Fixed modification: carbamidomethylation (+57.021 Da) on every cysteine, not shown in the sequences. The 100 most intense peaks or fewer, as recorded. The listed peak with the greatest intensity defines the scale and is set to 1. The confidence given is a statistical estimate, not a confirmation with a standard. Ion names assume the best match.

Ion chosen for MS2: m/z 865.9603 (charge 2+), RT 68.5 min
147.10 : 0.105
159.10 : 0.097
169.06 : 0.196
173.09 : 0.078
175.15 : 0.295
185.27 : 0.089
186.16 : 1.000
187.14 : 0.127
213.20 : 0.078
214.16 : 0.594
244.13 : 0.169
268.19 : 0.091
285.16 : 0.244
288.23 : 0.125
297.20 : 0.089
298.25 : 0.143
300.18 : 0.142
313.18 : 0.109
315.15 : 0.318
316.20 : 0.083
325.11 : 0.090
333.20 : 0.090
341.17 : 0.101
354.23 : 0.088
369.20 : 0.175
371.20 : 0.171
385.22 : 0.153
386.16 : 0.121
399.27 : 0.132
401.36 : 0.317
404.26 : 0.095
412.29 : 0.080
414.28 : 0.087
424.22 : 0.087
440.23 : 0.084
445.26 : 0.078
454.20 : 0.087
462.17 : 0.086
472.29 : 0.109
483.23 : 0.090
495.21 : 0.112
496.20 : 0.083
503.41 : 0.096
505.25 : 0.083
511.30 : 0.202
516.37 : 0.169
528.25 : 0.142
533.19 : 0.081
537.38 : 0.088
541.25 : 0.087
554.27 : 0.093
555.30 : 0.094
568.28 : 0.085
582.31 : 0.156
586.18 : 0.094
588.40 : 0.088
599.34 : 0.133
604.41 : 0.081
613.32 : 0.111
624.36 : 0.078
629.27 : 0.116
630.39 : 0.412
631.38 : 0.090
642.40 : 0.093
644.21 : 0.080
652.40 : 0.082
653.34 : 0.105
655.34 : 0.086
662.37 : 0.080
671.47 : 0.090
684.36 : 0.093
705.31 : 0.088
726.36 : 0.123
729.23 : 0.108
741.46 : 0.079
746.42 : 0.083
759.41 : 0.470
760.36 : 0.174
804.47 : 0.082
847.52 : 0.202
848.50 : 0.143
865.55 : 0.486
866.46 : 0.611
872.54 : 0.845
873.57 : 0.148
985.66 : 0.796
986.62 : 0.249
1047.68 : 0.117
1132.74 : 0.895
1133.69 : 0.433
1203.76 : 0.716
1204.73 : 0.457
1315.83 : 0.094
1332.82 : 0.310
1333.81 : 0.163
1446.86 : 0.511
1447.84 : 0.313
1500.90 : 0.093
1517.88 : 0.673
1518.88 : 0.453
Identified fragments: 175.15 y1 +R, 288.23 y2 +I, 401.36 y3 +L, 516.37 y4 +D, 630.39 y5 +N, 759.41 y6 +E, 872.54 y7 +L, 985.66 y8 +L, 1132.74 y9 +F, 1203.76 y10 +A, 1332.82 y11 +E, 1446.86 y12 +N, 1517.88 y13 +A, 214.16 b2 +NV, 285.16 b3 +A, 399.27 b4 +N, 528.25 b5 +E, 599.34 b6 +A, 746.42 b7 +F, 741.46 y6-H2O, 268.19 b3-NH3, 511.30 b5-NH3, 582.31 b6-NH3, 186.16 a2, 371.20 a4, 631.38 y5 13C, 760.36 y6 13C, 873.57 y7 13C, 986.62 y8 13C, 1133.69 y9 13C, 1204.73 y10 13C, 1333.81 y11 13C, 1447.84 y12 13C, 1518.88 y13 13C
Potential peptides:
1. NVANEAFLLENDLIR: 99%
Formula: C76H123N21O25
Precursor mass error: +3.6 ppm
Matched intensity: 61%
Bonds covered: 13 of 14
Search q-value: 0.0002
From protein: Coiled-coil domain-containing protein 40 (Tb10.26.0760, Q389L4)
Species: Trypanosoma brucei
Observed mass: 1729.906 Da

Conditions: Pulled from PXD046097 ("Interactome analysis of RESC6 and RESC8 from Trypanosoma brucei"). Biological source: Trypanosoma brucei. Sample details: strain: procyclic form 29-13; material: mitochondrial extract; extract: streptavidin pulldown of biotinylated proteins; genotype: RESC8-TurboID, RESC14 RNAi. Digested with trypsin. Fragmentation by HCD; spectra measured on Orbitrap Fusion Lumos. Fragment m/z values are accurate only to about 0.5.